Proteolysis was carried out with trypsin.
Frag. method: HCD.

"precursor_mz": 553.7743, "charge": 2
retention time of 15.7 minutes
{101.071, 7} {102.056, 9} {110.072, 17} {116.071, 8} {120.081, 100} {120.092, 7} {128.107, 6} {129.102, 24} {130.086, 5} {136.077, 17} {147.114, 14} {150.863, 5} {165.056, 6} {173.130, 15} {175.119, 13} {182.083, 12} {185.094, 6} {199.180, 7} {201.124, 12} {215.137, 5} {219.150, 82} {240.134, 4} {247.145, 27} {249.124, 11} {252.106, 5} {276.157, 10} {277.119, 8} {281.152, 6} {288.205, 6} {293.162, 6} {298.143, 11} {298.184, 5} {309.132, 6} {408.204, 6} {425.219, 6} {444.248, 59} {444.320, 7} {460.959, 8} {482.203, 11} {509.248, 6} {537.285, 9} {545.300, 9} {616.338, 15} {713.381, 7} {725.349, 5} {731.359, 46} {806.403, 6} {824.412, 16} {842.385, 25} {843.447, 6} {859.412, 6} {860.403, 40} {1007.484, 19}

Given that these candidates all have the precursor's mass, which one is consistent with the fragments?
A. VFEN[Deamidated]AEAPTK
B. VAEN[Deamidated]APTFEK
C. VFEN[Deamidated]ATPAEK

Choice C (VFEN[Deamidated]ATPAEK). b and y ion matches: 7 for A, 3 for B and 9 for C.

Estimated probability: 0.99
Ion assignments:
102.056: Imm-E
120.081: Imm-F
129.102: y1-18
130.086: y1-17
147.114: y1
219.150: a2
247.145: b2
249.124: internal-FE-28
276.157: y2
277.119: internal-FE
298.143: internal-PAE
444.248: y4
545.300: y5
616.338: y6
731.359: y7
842.385: y8-18
860.403: y8
1007.484: y9